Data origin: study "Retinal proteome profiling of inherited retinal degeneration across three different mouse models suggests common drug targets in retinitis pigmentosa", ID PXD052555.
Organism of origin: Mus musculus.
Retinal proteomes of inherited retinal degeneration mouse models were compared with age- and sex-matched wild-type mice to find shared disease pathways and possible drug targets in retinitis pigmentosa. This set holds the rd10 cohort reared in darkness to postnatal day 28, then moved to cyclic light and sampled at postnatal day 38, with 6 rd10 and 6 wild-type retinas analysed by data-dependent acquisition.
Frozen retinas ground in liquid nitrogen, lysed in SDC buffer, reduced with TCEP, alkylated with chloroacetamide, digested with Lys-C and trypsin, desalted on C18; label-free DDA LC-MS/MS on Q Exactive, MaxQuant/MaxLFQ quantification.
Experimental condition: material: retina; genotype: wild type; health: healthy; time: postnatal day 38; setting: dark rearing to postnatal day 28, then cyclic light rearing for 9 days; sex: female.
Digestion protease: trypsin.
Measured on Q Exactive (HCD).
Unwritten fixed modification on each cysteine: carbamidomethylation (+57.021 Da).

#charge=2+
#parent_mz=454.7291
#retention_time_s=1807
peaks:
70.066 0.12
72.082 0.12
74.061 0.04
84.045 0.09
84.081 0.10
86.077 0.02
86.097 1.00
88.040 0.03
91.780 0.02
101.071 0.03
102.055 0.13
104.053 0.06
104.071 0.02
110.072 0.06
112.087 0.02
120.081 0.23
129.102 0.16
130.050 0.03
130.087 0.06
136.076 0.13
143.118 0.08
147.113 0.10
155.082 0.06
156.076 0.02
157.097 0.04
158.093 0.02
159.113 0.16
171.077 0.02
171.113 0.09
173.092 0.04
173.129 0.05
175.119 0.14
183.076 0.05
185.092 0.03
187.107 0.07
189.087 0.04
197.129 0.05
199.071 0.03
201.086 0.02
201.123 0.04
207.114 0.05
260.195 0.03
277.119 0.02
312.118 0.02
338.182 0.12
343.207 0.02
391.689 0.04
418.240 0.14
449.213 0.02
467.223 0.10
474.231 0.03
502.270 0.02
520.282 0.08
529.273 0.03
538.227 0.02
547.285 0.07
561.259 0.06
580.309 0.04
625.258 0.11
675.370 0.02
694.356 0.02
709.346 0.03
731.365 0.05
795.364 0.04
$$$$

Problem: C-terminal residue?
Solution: Arginine (R)

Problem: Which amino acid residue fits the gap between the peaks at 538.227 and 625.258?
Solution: The gap equals 87.031 and corresponds to serine (S), which has a residue mass of 87.032.

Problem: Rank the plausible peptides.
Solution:
- LGLSEM(+15.99)SR: near certain, 99%

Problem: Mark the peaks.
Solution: immonium E-H2O (84.05) | immonium L/I (86.10) | immonium E (102.06) | immonium M (104.05) | immonium R-NH3 (112.09) | a2 (143.12) | y1-NH3 (158.09) | b2 (171.11) | y1 (175.12) | y4-CH4SO (474.23) | y4 (538.23) | y5-CH4SO (561.26) | y5 (625.26) | y7-CH4SO (731.37) | y7 (795.36)